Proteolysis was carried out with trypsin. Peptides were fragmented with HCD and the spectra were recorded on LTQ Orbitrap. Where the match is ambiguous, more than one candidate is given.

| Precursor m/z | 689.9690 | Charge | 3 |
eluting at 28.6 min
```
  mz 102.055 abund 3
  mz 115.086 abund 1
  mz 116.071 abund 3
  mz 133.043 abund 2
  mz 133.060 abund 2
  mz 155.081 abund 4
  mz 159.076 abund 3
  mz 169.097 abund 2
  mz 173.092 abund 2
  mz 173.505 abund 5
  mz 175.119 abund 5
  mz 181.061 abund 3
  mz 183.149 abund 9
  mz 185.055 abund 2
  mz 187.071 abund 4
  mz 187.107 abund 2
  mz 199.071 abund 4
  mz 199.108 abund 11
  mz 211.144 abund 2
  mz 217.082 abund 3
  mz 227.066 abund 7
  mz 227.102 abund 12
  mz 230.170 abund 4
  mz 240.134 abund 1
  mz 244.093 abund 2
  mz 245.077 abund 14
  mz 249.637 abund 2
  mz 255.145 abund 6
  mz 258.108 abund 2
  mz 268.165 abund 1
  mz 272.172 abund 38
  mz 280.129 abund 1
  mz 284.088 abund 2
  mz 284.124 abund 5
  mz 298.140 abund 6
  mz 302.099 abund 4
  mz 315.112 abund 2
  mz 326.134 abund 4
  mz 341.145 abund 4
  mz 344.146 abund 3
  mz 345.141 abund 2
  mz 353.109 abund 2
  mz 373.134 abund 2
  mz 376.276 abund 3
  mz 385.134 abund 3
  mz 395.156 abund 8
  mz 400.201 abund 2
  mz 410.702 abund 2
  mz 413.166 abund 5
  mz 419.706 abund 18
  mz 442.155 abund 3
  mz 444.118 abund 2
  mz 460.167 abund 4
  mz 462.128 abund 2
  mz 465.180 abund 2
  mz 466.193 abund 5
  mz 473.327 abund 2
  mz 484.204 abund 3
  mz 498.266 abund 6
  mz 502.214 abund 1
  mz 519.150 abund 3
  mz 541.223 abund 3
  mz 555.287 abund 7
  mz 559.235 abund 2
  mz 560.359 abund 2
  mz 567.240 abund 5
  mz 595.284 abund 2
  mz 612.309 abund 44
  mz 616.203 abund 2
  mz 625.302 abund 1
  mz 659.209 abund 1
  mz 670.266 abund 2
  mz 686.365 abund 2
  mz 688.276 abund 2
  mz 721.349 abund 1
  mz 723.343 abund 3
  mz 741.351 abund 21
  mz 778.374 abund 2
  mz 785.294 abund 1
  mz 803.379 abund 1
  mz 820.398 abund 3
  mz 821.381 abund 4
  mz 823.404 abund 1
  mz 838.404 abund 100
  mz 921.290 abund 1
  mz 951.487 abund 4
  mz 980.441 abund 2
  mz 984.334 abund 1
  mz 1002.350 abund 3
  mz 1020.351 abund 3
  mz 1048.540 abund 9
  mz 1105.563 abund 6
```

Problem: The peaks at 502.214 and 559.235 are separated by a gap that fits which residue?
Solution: A gap of 57.021 fits glycine (G), residue mass 57.021.

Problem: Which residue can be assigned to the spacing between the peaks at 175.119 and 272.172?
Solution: The gap equals 97.053 and corresponds to proline (P), which has a residue mass of 97.053.

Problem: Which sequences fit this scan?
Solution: EDVSAGEDC[Carbamidomethyl]GPLPEGGPEPR - secure

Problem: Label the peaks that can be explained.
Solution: 102.055: a1 | 133.043: immonium C(cam) | 155.081: internal GP | 159.076: internal SA | 169.097: internal VS-H2O | 175.119: y1 | 183.149: internal PL-CO | 187.071: internal GE | 187.107: internal VS | 199.108: internal PE-CO | 211.144: internal PL | 217.082: a2 | 227.066: b2-H2O | 227.102: internal PE | 244.093: internal EGG | 245.077: b2 | 249.637: y4^2+ | 255.145: y2-NH3 | 258.108: internal AGE | 268.165: internal GPL | 272.172: y2 | 284.088: internal GED-H2O | 284.124: internal PEG | 302.099: internal GED | 315.112: internal C[Carbamidomethyl]GP | 326.134: b3-H2O | 341.145: internal PEGG | 344.146: b3 | 345.141: internal SAGE | 373.134: internal AGED | 410.702: y8-H2O^2+ | 413.166: b4-H2O | 419.706: y8^2+ | 462.128: internal GEDC[Carbamidomethyl] | 484.204: b5-H2O | 498.266: y4 | 502.214: b5 | 541.223: b6-H2O | 555.287: y5 | 559.235: b6 | 567.240: internal PEGGPE | 595.284: y6-NH3 | 612.309: y6 | 670.266: b7-H2O | 688.276: b7 | 723.343: y7-H2O | 741.351: y7 | 785.294: b8-H2O | 820.398: y8-H2O | 821.381: y8-NH3 | 838.404: y8 | 951.487: y9 | 1002.350: b10-H2O | 1020.351: b10 | 1048.540: y10 | 1105.563: y11

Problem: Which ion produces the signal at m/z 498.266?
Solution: The ion y4 gives the peak at m/z 498.266; it corresponds to the last 4 residues (PEPR), charge 1+.

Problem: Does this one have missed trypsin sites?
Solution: The peptide contains none.

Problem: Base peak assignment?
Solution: It is y8 at m/z 838.404: the last 8 residues (PEGGPEPR), charge 1+.

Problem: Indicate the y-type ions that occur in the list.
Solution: y1, y2, y4, y5, y6, y7, y8, y9, y10 and y11.